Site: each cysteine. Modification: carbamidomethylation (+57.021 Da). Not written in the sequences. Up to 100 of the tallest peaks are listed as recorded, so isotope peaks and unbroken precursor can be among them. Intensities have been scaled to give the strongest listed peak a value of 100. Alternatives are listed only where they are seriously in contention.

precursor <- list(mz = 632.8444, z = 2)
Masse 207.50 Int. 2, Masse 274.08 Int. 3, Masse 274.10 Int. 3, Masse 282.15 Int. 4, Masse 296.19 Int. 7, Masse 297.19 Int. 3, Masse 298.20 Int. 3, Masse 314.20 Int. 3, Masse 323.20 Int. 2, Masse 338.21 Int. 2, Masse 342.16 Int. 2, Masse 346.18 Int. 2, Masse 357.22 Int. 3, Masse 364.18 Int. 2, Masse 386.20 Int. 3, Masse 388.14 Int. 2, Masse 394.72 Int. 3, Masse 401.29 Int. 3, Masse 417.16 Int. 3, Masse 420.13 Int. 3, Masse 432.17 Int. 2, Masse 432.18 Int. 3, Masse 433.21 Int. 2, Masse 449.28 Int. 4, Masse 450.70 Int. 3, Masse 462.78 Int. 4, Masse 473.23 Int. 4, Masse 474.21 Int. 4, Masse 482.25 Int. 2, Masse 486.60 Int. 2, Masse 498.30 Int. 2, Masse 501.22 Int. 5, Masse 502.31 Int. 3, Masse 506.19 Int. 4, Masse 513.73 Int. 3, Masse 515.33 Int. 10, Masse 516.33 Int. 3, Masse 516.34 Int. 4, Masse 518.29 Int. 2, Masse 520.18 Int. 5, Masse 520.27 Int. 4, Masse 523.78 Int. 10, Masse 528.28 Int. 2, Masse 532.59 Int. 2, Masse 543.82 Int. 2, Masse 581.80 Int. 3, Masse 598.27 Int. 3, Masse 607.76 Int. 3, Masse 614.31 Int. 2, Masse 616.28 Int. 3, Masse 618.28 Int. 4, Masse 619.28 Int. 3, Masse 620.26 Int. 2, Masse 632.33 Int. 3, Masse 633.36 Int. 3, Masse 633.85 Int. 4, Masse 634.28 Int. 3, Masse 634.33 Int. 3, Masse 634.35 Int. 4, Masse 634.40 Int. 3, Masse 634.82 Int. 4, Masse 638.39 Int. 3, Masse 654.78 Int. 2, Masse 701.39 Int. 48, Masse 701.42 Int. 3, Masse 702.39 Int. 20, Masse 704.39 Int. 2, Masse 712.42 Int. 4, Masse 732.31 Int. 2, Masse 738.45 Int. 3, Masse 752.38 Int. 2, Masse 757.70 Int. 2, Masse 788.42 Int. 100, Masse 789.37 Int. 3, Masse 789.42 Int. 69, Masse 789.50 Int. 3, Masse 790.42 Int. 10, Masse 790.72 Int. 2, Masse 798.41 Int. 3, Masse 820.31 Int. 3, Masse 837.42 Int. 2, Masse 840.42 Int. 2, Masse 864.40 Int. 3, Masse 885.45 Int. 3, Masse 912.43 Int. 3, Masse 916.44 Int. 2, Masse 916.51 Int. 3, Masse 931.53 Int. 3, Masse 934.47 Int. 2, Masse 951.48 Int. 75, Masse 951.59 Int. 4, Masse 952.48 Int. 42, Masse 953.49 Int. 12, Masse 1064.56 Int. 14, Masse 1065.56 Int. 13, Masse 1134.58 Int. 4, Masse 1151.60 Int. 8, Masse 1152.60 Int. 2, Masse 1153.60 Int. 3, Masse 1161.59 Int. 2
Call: LSLYSGENLLR
Estimated probability: 99%
Close rivals: -
Modified residues: none
Monoisotopic mass: 1263.6823 Da
Precursor mass error: -6.4 ppm
Bond coverage: 7 of 10
Observed mass: 1263.674 Da
Labelled peaks:
ion	m/z
b3-H2O	296.19
b3-H2O iso1	297.19
b3	314.20
internal SLY	364.18
y7-NH3++	386.20
internal SGEN	388.14
y7++	394.72
y3	401.29
y4-NH3	498.30
y4	515.33
y4 iso1	516.33
y9-H2O++	523.78
y6	701.39
y6 iso1	702.39
y7	788.42
y7 iso1	789.42
y7 iso2	790.42
b8	864.40
y8-NH3	934.47
y8	951.48
y8 iso1	952.48
y8 iso2	953.49
y9	1064.56
y9 iso1	1065.56
y10-NH3	1134.58
y10	1151.60
y10 iso1	1152.60
y10 iso2	1153.60

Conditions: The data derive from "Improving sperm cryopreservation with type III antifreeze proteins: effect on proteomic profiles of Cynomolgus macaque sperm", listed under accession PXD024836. The sample: organism: Macaca fascicularis; material: sperm. Cleavage enzyme: trypsin. Acquisition was done on timsTOF Pro.